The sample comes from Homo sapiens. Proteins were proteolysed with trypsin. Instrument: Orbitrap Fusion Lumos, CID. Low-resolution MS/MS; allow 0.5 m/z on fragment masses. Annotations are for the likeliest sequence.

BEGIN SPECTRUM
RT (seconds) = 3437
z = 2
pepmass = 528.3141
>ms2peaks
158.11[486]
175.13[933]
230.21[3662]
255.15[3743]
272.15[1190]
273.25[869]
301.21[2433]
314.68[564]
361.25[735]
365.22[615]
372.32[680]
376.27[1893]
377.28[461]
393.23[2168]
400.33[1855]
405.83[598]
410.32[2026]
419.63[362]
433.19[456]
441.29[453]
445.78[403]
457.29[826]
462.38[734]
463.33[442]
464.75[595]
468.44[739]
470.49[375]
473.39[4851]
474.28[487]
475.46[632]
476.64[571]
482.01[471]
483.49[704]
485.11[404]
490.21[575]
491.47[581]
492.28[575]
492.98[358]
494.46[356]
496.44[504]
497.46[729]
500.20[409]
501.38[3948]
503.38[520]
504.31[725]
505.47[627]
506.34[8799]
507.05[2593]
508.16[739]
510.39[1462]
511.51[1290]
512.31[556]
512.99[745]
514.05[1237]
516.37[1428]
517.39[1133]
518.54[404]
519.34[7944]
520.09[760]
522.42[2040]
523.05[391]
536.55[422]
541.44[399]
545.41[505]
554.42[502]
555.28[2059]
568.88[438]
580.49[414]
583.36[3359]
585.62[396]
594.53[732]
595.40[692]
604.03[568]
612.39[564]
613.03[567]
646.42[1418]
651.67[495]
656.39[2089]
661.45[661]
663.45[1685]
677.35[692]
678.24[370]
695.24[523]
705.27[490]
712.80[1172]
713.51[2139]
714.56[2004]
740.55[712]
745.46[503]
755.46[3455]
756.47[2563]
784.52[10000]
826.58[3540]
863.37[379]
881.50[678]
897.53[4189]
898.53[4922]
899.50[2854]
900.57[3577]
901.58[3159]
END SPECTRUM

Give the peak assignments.
158.11 [y_1-NH3] | 175.13 [y_1] | 255.15 [y_2-NH3] | 272.15 [y_2] | 301.21 [b_1] | 372.32 [a_2] | 400.33 [b_2] | 441.29 [y_3-NH3] | 473.39 [a_3] | 501.38 [b_3] | 519.34 [precursor-H2O^2] | 555.28 [y_4] | 580.49 [b_4-H2O] | 656.39 [y_5] | 755.46 [y_6] | 784.52 [b_5] | 881.50 [b_6]

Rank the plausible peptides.
[TMT6plex]-AVTPWPR - 90%

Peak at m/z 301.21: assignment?
For m/z 301.21, the assignment is b_1: the first residue (A), charge 1+.

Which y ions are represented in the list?
y1, y2, y4, y5 and y6.